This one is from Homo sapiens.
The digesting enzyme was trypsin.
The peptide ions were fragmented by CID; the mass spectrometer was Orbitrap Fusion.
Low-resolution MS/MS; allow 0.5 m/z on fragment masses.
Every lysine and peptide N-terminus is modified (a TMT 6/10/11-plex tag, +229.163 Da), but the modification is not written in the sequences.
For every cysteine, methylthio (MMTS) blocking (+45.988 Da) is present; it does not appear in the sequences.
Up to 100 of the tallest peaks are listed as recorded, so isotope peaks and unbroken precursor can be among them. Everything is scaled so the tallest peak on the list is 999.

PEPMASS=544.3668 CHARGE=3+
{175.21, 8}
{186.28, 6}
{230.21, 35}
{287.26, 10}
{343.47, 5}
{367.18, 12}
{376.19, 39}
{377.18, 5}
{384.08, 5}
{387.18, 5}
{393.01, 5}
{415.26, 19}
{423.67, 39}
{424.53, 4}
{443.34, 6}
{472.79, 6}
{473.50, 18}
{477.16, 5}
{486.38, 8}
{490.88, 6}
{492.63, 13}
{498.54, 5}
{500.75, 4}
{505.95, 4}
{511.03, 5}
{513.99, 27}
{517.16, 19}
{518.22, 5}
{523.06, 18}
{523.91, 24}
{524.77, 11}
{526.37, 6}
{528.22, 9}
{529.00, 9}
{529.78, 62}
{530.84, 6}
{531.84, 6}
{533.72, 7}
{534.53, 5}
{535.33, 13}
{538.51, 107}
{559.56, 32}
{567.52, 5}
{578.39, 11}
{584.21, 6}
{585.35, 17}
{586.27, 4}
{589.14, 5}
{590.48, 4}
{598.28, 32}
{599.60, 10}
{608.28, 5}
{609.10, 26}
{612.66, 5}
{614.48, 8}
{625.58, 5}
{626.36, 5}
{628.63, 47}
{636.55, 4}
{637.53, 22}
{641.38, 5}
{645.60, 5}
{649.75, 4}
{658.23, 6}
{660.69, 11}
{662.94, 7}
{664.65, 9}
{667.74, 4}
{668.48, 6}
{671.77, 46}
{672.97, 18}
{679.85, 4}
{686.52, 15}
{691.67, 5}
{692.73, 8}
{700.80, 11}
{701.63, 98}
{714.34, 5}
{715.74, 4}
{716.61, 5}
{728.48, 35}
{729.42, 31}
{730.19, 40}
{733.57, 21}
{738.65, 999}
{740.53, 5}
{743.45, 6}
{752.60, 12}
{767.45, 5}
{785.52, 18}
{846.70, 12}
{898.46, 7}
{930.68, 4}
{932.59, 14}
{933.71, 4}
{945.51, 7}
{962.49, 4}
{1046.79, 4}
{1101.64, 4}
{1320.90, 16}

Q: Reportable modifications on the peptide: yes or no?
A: Negative.

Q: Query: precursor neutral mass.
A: From (m/z − 1.00728) × 3 we get 1630.079 Da.

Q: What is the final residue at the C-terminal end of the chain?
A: The residue is lysine (K).

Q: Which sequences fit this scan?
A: GQVATVIKK
Certainty: 99%
Could also be: none

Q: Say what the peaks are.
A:
mz,ion
376.19,y1
733.57,y2
523.91,y5(2+)
559.56,y6(2+)
609.10,y7(2+)
628.63,b8(2+)
538.51,precursor-H2O(3+)
377.18,y1 13C

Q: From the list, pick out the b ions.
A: b8.

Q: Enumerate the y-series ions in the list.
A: y1, y2, y5, y6 and y7.

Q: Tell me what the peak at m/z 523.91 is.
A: You are looking at y5(2+) at m/z 523.91, which corresponds to the last 5 residues (TVIKK), charge 2+.